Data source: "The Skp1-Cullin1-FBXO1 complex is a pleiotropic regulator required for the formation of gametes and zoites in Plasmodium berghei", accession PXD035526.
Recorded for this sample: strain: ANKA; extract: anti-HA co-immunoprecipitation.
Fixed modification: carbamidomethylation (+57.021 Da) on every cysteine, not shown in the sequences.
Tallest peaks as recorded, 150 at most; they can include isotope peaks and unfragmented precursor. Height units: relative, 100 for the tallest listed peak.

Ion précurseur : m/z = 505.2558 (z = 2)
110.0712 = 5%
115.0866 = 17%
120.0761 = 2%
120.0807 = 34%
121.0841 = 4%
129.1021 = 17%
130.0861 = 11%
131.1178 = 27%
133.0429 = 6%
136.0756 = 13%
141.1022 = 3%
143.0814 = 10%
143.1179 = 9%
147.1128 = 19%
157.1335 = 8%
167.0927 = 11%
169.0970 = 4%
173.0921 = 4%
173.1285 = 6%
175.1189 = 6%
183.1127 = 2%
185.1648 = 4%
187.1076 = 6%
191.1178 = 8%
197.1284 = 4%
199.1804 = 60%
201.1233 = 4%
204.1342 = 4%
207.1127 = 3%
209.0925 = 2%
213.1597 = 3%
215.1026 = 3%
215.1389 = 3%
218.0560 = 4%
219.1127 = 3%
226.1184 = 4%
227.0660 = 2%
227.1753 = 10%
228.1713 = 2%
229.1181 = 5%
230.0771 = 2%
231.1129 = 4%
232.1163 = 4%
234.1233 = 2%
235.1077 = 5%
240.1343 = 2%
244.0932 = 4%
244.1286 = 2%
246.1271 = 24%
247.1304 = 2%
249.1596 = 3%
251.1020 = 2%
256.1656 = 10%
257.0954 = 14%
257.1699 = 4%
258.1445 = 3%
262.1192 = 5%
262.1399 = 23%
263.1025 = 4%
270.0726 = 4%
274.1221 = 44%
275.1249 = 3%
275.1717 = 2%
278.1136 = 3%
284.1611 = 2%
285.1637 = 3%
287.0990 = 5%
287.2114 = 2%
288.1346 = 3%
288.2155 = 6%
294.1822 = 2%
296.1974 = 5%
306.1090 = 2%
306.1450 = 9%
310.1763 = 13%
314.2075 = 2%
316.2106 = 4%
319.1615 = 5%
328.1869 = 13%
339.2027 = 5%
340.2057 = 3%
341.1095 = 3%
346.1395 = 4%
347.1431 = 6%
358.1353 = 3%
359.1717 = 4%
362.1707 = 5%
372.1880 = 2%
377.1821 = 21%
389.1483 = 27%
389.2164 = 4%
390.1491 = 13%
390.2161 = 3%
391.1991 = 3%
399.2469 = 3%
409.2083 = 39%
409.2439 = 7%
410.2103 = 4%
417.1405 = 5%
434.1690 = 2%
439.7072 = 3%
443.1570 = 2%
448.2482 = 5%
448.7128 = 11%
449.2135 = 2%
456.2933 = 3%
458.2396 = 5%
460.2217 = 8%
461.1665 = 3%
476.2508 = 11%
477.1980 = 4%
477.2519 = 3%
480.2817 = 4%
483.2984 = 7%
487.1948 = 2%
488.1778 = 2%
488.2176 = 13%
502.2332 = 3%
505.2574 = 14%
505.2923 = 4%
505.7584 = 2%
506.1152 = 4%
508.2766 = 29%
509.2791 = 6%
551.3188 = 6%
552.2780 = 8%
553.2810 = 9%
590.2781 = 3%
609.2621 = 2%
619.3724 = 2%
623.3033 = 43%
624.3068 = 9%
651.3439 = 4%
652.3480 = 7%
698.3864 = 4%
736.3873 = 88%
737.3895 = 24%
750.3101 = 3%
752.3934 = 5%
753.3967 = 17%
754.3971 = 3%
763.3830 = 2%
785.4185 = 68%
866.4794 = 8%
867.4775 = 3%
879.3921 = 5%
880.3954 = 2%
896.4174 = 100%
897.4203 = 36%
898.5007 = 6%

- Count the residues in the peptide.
  Residue count: 8.

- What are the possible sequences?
  ICIDVFDK
How sure: very high, 99%
Lower-ranked matches: none

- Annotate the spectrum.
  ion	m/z
y1	147.1128
y2	262.1399
y3	409.2083
y4	508.2766
y5	623.3033
y6	736.3873
y7	896.4174
y7^2+	448.7128
b2	274.1221
b4	502.2332
y1-H2O	129.1021
y1-NH3	130.0861
y2-H2O	244.1286
y3-H2O	391.1991
y7-NH3	879.3921
y7-H2O^2+	439.7072
a2	246.1271
parent^2+	505.2574
DV-CO internal	187.1076
ID-CO internal	201.1233
DV internal	215.1026
ID internal	229.1181
FD-CO internal	235.1077
FD internal	263.1025
IDV internal	328.1869
DVF internal	362.1707
CID internal	389.1483
DVFD internal	477.1980
CIDV internal	488.2176
immonium F	120.0807
immonium C(cam)	133.0429
immonium F 13C	121.0841
a2 13C	247.1304
b2 13C	275.1249
CID internal 13C	390.1491
y3 13C	410.2103
y7^2+ 13C	449.2135
parent^2+ 13C	505.7584
y4 13C	509.2791
y5 13C	624.3068
y6 13C	737.3895
y7-NH3 13C	880.3954
y7 13C	897.4203

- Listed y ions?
  y1, y2, y3, y4, y5, y6 and y7.